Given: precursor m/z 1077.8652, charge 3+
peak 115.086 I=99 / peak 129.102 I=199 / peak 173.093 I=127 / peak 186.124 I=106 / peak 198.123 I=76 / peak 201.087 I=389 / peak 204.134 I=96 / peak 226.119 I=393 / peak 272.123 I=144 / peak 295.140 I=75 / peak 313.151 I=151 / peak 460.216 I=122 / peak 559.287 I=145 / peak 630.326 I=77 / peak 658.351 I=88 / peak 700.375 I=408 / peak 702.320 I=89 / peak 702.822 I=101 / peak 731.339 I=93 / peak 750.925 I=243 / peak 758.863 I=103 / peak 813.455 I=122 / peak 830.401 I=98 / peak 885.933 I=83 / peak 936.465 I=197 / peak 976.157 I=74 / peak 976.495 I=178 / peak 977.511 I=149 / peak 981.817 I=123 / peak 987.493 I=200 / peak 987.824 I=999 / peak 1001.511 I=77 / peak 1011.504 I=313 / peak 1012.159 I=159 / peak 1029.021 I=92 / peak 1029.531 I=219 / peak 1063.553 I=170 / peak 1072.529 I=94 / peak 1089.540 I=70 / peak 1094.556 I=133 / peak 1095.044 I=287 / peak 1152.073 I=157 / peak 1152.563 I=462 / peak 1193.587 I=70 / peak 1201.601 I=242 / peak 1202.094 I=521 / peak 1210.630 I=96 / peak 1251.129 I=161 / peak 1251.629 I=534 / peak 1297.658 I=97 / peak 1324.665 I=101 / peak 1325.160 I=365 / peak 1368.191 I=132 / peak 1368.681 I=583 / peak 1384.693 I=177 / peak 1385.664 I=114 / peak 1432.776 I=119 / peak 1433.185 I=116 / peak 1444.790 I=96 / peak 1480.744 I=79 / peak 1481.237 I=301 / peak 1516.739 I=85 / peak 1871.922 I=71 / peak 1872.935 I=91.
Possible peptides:
1. AEAPQSFVVDMGKPYQVSSFSYLPRQDGK (confident)
Elemental formula: C145H219N37O45S
Theoretical neutral mass: 3230.5706 Da
Precursor error: +1.0 ppm
Matched intensity: 46%
Backbone bonds with an ion: 17 of 28
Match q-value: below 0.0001
Protein match: alpha-L-fucosidase (Amuc_0392, B2UNB9)
Location: 603-631
Protein's organism: Akkermansia muciniphila
Order taken from the database: A1-E2, P4-Q5, G12-K13, P14-V17, S21-Y22, P24-D27, G28-K29
Labelled peaks: y1-H2O = 129.102, a2 = 173.093, y2-H2O = 186.124, b2 = 201.087, y2 = 204.134, b3 = 272.123, int PQS-H2O = 295.140, int PQS = 313.151, int PQSFV = 559.287, y6 = 700.375, b7 = 731.339, y7 = 813.455, b8 = 830.401, y16^2 = 936.465, y26^3 = 987.493, b19^2 = 1011.504, y18^2 = 1029.021, y18^2 iso1 = 1029.531, y9 = 1063.553, y19^2 = 1094.556, y20^2 = 1152.073, y10-NH3 = 1193.587, y21^2 = 1201.601, y21^2 iso1 = 1202.094, y10 = 1210.630, y22^2 = 1251.129, y11 = 1297.658, y23^2 = 1324.665, y24^2 = 1368.191, y12 = 1384.693, y26^2 = 1480.744, y16 = 1871.922, y16 iso1 = 1872.935

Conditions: The specimen is from Akkermansia muciniphila ATCC BAA-835. The sample: strain: MucT (ATCC BAA-835); material: cells; medium: basal medium; treatment: vehicle control; time: 21 h. Proteins were subjected to digestion with trypsin. Mass spectrometer: Orbitrap Exploris 480. Fragmentation method: HCD.